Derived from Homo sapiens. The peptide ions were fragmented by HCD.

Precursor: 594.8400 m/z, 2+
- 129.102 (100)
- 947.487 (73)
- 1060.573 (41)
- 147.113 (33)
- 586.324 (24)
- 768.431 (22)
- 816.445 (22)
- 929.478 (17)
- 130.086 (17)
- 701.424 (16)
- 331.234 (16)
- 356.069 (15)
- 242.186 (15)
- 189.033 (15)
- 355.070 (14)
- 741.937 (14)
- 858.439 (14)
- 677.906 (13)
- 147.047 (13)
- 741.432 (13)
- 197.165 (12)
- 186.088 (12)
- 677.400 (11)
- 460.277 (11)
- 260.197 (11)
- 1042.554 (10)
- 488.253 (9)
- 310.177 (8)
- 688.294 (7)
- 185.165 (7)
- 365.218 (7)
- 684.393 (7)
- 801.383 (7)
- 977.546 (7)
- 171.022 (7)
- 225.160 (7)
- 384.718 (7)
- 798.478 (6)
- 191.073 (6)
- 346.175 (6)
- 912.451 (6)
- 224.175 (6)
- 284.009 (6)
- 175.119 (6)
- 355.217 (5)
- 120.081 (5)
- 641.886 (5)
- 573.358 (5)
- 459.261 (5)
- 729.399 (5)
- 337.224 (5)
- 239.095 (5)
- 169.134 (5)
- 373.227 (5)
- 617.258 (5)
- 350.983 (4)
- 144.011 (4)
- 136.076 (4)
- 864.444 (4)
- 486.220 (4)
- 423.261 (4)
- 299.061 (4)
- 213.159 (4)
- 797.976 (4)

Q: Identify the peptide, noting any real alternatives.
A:
- KLMDQLEALK 0.99

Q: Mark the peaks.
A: [(129.102, "y1-H2O+"), (130.086, "y1-NH3+"), (147.113, "y1+"), (224.175, "b2-H2O+"), (225.160, "b2-NH3+"), (242.186, "b2+"), (260.197, "y2+"), (331.234, "y3+"), (355.217, "b3-H2O+"), (373.227, "b3+"), (460.277, "y4+"), (486.220, "internal-DQLE"), (488.253, "b4+"), (573.358, "y5+"), (586.324, "p-NH3++"), (684.393, "y6-NH3+"), (701.424, "y6+"), (729.399, "b6+"), (816.445, "y7+"), (858.439, "b7+"), (912.451, "b8-NH3+"), (929.478, "b8+"), (947.487, "y8+"), (1042.554, "b9+"), (1060.573, "y9+")]

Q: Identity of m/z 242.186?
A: m/z 242.186: b2+, the first 2 residues (KL), charge 1+.

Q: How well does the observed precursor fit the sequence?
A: Expected m/z 594.8365; deviation +5.9 ppm.

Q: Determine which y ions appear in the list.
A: y1, y2, y3, y4, y5, y6, y7, y8 and y9.

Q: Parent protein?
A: Vacuolar protein sorting-associated protein VTA1 homolog (VTA1, Q9NP79), residues 62 to 71.